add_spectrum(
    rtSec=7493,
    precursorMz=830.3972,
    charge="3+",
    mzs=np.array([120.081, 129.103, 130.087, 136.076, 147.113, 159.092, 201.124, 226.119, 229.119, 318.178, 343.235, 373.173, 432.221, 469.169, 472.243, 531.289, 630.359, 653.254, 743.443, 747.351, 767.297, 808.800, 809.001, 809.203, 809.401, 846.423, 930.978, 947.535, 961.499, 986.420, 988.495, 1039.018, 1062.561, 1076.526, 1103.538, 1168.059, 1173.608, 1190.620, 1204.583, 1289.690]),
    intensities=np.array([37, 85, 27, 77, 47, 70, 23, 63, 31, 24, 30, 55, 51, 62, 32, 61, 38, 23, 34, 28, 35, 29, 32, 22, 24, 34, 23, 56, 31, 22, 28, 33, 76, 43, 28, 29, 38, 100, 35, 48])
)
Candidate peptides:
1. WVDVNNEEWIQDGSAQSSTPVK (fairly confident)
Mods: none | Matched intensity: 29% | Order not shown by the fragments: W1-E8, W9-I10, G13-T19, P20-V21
Ion assignments:
y1-H2O	129.103
y1-NH3	130.087
y1	147.113
imm(W)	159.092
y3	343.235
internal SSTP	373.173
y10-H2O++	472.243
y10	961.499
b8	986.420
y11	1076.526
y12	1204.583

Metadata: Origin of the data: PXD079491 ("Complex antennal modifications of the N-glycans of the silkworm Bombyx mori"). The origin of the sample is Bombyx mori. The sample: extract: HILIC glycopeptide enrichment, trypsin in-solution digest. Digestion was done with trypsin. Instrument: Q Exactive HF; fragmentation: HCD.